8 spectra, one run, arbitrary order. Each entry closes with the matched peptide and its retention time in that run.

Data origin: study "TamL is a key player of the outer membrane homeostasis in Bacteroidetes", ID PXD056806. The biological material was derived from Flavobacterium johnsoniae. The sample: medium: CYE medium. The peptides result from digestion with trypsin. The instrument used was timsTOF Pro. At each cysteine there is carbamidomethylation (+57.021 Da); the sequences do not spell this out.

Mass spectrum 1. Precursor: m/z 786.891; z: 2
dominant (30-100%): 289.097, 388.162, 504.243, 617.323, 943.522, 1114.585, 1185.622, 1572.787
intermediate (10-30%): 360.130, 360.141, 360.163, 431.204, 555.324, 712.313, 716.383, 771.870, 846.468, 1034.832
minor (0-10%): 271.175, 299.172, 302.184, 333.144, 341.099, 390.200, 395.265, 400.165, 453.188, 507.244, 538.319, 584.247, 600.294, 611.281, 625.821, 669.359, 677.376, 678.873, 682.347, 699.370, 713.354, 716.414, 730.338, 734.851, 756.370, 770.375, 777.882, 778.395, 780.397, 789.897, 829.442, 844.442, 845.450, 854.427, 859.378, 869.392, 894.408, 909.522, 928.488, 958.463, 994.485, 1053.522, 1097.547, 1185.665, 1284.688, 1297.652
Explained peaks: 390.20 is y3, 504.24 is y4, 617.32 is y5, 716.38 is y6, 844.44 is y7, 943.52 is y8, 1114.59 is y10, 1185.62 is y11, 1284.69 is y12, 289.10 is b3, 388.16 is b4, 1297.65 is b13, 600.29 is y5-NH3, 699.37 is y6-NH3, 1097.55 is y10-NH3, 669.36 is y13-H2O^2, 712.31 is b8-NH3, 777.88 is precursor-H2O^2, 778.40 is precursor-NH3^2, 1572.79 is precursor, 299.17 is int. GAVA
Likeliest peptide: CGAVAGNVQVLNNEK, 99%
RT: 36.2 min

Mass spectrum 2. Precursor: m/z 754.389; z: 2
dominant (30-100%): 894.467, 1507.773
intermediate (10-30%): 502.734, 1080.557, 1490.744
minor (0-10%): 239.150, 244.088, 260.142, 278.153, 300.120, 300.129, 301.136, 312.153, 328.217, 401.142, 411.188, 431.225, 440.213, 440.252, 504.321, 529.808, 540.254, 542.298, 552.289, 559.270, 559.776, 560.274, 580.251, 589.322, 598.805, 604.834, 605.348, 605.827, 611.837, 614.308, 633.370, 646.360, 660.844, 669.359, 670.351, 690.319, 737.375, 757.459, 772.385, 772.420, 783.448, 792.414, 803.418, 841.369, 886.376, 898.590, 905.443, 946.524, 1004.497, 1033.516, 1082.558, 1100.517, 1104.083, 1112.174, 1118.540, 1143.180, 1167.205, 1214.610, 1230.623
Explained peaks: 278.15 is y2, 504.32 is y4, 633.37 is y5, 894.47 is y7, 1080.56 is y8, 604.83 is y9^2, 300.13 is b3, 614.31 is b5, 502.73 is b8^2, 559.27 is b9^2, 1230.62 is b10, 260.14 is y2-H2O, 1100.52 is b9-NH3, 1507.77 is precursor, 559.78 is b9^2+i, 560.27 is b9^2+2i
Likeliest peptide: GNQKWFNELIMK, 99%
RT: 65.5 min

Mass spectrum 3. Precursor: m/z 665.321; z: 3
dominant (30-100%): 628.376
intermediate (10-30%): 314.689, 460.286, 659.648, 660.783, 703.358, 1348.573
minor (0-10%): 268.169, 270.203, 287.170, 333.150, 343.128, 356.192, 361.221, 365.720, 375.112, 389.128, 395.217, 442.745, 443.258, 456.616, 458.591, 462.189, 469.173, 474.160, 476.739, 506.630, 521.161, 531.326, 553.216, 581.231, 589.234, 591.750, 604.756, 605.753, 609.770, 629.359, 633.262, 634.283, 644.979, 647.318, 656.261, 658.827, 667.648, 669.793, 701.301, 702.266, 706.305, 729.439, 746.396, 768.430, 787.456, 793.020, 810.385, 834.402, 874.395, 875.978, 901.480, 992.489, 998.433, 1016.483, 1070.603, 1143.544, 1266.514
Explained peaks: 361.22 is y3, 460.29 is y4, 531.33 is y5, 628.38 is y6, 314.69 is y6^2, 729.44 is y7, 901.48 is y9, 1016.48 is y10, 703.36 is b7, 834.40 is b8, 604.76 is b12^2, 633.26 is b13^2, 443.26 is y4-NH3, 768.43 is y8-H2O, 1143.54 is y12-NH3, 874.40 is b9-NH3, 1348.57 is b14-H2O, 659.65 is precursor-NH3^3, 375.11 is int. GSDD, 389.13 is int. DDGT
Likeliest peptide: TKLGSTDMGSDDGTPAVSVR, 99%
RT: 37.7 min

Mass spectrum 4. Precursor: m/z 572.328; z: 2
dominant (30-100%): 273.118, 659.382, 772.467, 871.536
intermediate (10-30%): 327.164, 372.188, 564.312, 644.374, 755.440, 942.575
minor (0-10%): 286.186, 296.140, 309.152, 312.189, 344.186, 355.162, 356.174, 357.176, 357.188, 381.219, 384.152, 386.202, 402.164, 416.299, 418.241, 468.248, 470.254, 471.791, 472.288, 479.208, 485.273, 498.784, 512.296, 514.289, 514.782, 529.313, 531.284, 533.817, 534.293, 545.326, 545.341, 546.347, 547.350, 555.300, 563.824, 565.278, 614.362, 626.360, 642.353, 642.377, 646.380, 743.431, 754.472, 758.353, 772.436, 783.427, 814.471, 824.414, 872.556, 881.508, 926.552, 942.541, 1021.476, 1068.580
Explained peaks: 416.30 is y3, 545.34 is y4, 659.38 is y5, 772.47 is y6, 871.54 is y7, 942.58 is y8, 471.79 is y8^2, 273.12 is b3, 372.19 is b4, 485.27 is b5, 286.19 is y2-NH3, 642.35 is y5-NH3, 755.44 is y6-NH3, 355.16 is b4-NH3, 468.25 is b5-NH3, 824.41 is b8-NH3, 357.18 is int. INE
Likeliest peptide: SNAVINEIRK, 99%
RT: 23.1 min

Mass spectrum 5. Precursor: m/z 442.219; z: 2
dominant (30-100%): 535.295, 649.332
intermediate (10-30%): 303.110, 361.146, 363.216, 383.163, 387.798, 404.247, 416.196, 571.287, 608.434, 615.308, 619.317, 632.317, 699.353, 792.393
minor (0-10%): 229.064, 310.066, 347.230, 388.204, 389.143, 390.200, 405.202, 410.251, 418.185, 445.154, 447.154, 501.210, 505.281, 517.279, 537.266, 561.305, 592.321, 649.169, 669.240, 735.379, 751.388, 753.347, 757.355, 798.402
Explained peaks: 347.23 is y3, 404.25 is y4, 535.30 is y5, 649.33 is y6, 517.28 is y5-H2O, 632.32 is y6-NH3, 303.11 is int. NMG, 416.20 is int. NMGI
Likeliest peptide: SFNMGISK, 99%
RT: 34.9 min

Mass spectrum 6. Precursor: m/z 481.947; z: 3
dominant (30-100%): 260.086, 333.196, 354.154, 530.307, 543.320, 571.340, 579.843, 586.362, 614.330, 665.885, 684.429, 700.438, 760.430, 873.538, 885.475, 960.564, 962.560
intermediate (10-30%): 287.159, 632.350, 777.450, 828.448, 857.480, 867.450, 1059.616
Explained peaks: 333.20 is y2, 632.35 is y5, 760.43 is y6, 960.56 is y8, 1059.62 is y9, 530.31 is y9^2, 579.84 is y10^2, 665.89 is y12^2, 614.33 is y5-H2O, 571.34 is y10-NH3^2
Likeliest peptide: IGDVVSLKGEIWK, 99%
RT: 63.1 min

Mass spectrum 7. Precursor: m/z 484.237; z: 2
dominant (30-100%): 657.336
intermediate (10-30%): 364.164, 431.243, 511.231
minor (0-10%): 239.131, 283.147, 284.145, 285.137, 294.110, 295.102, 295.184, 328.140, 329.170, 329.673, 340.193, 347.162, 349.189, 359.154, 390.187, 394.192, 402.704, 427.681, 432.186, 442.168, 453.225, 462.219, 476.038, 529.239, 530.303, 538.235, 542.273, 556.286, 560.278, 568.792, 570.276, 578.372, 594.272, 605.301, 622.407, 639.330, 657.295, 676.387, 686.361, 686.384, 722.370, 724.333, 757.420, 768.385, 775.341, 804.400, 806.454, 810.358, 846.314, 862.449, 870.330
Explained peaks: 431.24 is y3, 560.28 is y4, 657.34 is y5, 329.17 is y5^2, 804.40 is y6, 402.70 is y6^2, 542.27 is y4-H2O, 639.33 is y5-H2O, 394.19 is y6-NH3^2, 390.19 is b3-H2O, 283.15 is a2, 511.23 is int. FPEH
Likeliest peptide: YFPEHFK, 98%
RT: 27.2 min

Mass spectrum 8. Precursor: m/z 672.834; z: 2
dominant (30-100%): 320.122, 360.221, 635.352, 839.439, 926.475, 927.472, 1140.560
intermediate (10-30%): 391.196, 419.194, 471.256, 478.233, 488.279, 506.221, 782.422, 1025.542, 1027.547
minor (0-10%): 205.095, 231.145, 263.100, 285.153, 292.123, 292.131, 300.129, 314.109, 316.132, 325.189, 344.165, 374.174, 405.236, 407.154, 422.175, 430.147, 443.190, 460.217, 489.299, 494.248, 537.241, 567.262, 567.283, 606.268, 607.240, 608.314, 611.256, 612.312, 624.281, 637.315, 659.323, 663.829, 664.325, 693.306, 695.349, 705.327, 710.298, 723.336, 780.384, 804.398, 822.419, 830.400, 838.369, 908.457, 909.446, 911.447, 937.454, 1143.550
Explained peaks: 360.22 is y4, 488.28 is y5, 635.35 is y6, 782.42 is y7, 839.44 is y8, 926.48 is y9, 1025.54 is y10, 1140.56 is y11, 205.10 is b2, 320.12 is b3, 419.19 is b4, 506.22 is b5, 471.26 is y5-NH3, 822.42 is y8-NH3, 908.46 is y9-H2O, 909.45 is y9-NH3, 292.13 is a3, 391.20 is a4, 663.83 is precursor-H2O^2, 664.33 is precursor-NH3^2, 263.10 is int. FD, 285.15 is int. QGV, 927.47 is y9+i
Likeliest peptide: GFDVSGFFQGVGK, 99%
RT: 75.8 min